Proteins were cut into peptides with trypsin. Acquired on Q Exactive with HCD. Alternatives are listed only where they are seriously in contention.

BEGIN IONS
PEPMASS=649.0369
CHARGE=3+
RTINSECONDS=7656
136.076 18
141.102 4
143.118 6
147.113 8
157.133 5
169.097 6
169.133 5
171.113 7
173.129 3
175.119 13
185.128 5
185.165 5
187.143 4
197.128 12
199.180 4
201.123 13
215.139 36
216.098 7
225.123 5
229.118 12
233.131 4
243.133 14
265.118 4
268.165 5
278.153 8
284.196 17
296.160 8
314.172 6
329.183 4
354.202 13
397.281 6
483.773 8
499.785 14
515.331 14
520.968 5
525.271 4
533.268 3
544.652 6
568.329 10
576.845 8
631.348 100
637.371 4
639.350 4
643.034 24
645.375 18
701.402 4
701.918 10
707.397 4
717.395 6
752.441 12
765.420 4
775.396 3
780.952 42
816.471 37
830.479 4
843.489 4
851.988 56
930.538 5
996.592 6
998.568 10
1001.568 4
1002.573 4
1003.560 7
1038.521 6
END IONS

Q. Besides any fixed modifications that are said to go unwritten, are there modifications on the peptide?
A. None to report.

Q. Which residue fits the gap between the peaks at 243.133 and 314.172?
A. Measured gap 71.039 versus residue mass 71.037: a match to alanine (A).

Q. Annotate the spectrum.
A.
y16²⁺	851.99
y14²⁺	780.95
y15²⁺	816.47
a2	215.14
parent-H2O³⁺	643.03
y11²⁺	645.38
b2	243.13
y4	515.33
y1	175.12
internal-DL-CO	201.12
internal-PV	197.13
y13²⁺	752.44
internal-DL	229.12
y12²⁺	701.92
y10-NH3²⁺	568.33
b3-H2O	296.16
y10²⁺	576.85
internal-VA	171.11
b3	314.17
internal-VA-CO	143.12
y15³⁺	544.65
y9	996.59
internal-LA-CO	157.13
internal-PV-CO	169.13
b2-H2O	225.12
internal-LA	185.13
b6-H2O	525.27

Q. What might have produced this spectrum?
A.
1. ELAAGTIHRPVVADLQVR, probability 99%